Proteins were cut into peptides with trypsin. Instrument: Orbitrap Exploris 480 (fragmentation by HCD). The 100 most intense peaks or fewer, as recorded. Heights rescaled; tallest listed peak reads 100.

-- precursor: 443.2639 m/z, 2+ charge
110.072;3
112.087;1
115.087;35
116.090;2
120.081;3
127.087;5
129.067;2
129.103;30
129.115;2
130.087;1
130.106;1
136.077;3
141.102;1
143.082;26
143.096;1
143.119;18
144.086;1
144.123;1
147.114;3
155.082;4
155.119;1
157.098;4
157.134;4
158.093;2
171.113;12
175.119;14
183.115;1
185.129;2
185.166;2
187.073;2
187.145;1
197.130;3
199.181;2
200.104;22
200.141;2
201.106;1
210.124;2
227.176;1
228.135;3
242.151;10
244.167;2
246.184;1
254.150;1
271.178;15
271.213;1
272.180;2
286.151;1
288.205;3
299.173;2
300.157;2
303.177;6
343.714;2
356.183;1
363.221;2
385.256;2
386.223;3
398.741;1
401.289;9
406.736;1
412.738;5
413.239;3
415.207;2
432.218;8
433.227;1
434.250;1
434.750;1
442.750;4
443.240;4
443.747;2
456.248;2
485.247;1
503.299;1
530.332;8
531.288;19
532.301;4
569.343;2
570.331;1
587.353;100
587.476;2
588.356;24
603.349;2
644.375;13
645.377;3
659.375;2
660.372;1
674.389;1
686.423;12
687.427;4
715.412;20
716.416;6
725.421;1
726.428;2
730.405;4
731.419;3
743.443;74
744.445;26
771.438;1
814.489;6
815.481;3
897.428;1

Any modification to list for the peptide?
No modification to report.

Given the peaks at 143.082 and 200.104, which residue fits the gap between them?
Delta = 57.022; match: glycine (G) (residue mass 57.021).

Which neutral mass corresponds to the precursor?
Subtract 1.00728 from the m/z and multiply the result by 2: 884.513 Da.

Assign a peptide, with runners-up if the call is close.
AAGVGEIIR
Confidence: almost certain

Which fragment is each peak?
112.087,Imm-R-NH3
115.087,a2
116.090,a2 M+1
129.067,int(AG)
129.103,int(GV-CO)
129.115,Imm-R
130.106,int(GV-CO) M+1
143.082,b2
144.086,b2 M+1
157.098,int(GV)
158.093,y1-NH3
175.119,y1
187.073,int(GE)
199.181,int(II-CO)
200.104,b3
201.106,b3 M+1
227.176,int(II)
228.135,int(AGV)
271.178,y2-NH3
272.180,y2-NH3 M+1
288.205,y2
299.173,b4
300.157,int(GEI)
343.714,y6++
363.221,y7-H2O++
398.741,y8-H2O++
401.289,y3
413.239,int(GEII)
530.332,y4
569.343,y5-H2O
570.331,y5-NH3
587.353,y5
588.356,y5 M+1
686.423,y6
687.427,y6 M+1
743.443,y7
744.445,y7 M+1
814.489,y8

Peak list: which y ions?
y1, y2, y3, y4, y5, y6, y7 and y8.

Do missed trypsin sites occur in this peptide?
No.